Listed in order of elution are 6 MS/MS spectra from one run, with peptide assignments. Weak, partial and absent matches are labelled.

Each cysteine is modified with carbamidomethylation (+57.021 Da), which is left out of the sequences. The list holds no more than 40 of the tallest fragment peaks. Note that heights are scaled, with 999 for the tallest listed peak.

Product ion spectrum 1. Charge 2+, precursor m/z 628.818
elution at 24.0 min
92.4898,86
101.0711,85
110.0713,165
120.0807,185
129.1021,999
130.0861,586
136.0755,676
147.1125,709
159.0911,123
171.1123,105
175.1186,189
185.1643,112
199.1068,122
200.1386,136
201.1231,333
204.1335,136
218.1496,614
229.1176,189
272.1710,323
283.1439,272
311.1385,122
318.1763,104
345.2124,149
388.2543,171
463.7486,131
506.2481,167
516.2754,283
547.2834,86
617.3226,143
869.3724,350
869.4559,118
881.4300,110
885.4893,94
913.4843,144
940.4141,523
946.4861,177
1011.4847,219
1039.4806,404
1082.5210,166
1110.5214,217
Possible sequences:
#1 YFTERGDAVAK | high, 99%
PTMs: none
Source protein: Proteasome activator subunit 2 (PSME2, A0A671YD76)
Position in protein: 128-138
Measured neutral mass: 1255.621 Da
What each peak is:
mz,ion
120.0807,imm(F)
129.1021,y1-H2O
130.0861,y1-NH3
136.0755,imm(Y)
147.1125,y1
171.1123,AV internal
200.1386,y2-H2O
201.1231,y2-NH3
218.1496,y2
283.1439,a2
311.1385,b2
388.2543,y4
547.2834,y10^2+
869.3724,b7
940.4141,b8
946.4861,y9
1011.4847,a9
1039.4806,b9
1082.5210,a10
1110.5214,b10

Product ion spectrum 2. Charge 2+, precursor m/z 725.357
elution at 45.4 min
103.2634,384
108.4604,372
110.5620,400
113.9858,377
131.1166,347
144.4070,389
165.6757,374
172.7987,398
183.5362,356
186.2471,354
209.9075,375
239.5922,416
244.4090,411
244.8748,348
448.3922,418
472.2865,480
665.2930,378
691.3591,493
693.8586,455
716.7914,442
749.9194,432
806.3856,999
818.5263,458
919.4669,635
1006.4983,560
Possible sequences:
#1 STGPTSLDAVDASTK | fairly high, 90%
PTMs: none
Source protein: Erythrocyte membrane protein band 4.1 like 3 (EPB41L3, A0A671VVM8)
Position in protein: 1095-1109
Measured neutral mass: 1448.699 Da
What each peak is:
mz,ion
691.3591,y7
806.3856,y8
919.4669,y9
1006.4983,y10

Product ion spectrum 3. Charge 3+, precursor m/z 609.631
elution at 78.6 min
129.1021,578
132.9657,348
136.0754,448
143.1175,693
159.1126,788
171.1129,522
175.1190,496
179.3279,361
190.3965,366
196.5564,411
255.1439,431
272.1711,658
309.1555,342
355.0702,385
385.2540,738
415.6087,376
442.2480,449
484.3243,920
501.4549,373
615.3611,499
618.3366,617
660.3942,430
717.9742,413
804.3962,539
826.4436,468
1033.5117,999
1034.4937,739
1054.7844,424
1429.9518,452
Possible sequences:
#1 AVTNHPQDSFDMVIPR | fairly high, 90%
PTMs: none
Source protein: G protein-coupled receptor, class C, group 5, member C (GPRC5C, A0A671XHS9)
Position in protein: 360-375
Measured neutral mass: 1825.871 Da
What each peak is:
mz,ion
143.1175,a2
171.1129,b2
175.1190,y1
255.1439,y2-NH3
272.1711,y2
385.2540,y3
484.3243,y4
615.3611,y5

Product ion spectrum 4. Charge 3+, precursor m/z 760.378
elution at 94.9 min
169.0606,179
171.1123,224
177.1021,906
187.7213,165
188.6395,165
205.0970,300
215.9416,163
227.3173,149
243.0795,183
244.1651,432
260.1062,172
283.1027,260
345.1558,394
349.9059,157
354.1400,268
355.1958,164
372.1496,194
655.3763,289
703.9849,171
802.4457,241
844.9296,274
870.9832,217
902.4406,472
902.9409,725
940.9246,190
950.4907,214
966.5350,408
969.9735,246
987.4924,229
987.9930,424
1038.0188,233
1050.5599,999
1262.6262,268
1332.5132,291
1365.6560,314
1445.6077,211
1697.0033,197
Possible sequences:
#1 GFTGIDSNYERPEEPDLVLK | low, 60%
Measured neutral mass: 2278.112 Da
What each peak is:
mz,ion
177.1021,a2
205.0970,b2
345.1558,b4-H2O
844.9296,y14^2+
902.4406,y15^2+
902.9409,y15^2+ iso1
987.4924,y17^2+
987.9930,y17^2+ iso1
1038.0188,y18^2+

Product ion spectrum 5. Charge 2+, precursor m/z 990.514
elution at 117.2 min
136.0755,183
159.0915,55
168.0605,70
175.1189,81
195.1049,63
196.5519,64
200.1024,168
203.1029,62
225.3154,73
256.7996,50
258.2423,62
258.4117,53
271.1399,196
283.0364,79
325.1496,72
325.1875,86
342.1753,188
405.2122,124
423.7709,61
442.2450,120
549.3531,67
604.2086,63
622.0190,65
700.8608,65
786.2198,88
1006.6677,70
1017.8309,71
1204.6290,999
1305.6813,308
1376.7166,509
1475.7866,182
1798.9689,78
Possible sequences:
#1 AQAAYVATPGEVLAQSFTR | fairly high, 90%
PTMs: none
Source protein: Plexin b2a, tandem duplicate 1 (PLXNB2, A0A671Y1Q8)
Position in protein: 279-297
Measured neutral mass: 1979.013 Da
What each peak is:
mz,ion
136.0755,imm(Y)
175.1189,y1
200.1024,b2
271.1399,b3
325.1496,b4-NH3
342.1753,b4
405.2122,AAYV internal
1204.6290,y11
1305.6813,y12
1376.7166,y13
1475.7866,y14

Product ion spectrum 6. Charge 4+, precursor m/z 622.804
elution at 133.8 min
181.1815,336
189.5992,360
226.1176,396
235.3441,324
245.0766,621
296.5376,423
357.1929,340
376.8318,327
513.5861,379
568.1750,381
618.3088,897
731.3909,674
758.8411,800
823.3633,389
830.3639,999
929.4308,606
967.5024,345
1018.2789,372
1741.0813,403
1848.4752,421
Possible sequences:
#1 TRDVQDDVHSSFEQLLDELNK | fairly high, 90%
PTMs: none
Source protein: Serpin B6 (LOC115569725, A0A671Z2S5)
Position in protein: 99-119
Measured neutral mass: 2487.187 Da
What each peak is:
mz,ion
245.0766,DE internal
357.1929,y6-H2O^2+
618.3088,y5
731.3909,y6
758.8411,b13^2+
830.3639,b7
929.4308,b8

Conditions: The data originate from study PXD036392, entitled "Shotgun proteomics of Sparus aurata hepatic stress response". Sample origin: Sparus aurata. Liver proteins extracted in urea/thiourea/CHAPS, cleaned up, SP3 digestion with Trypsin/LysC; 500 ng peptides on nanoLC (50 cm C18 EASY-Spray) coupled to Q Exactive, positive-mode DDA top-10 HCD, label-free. Experimental condition: material: liver; trial: overcrowding; time: 54 days. The digest was prepared with trypsin. The measurements were made on Q Exactive.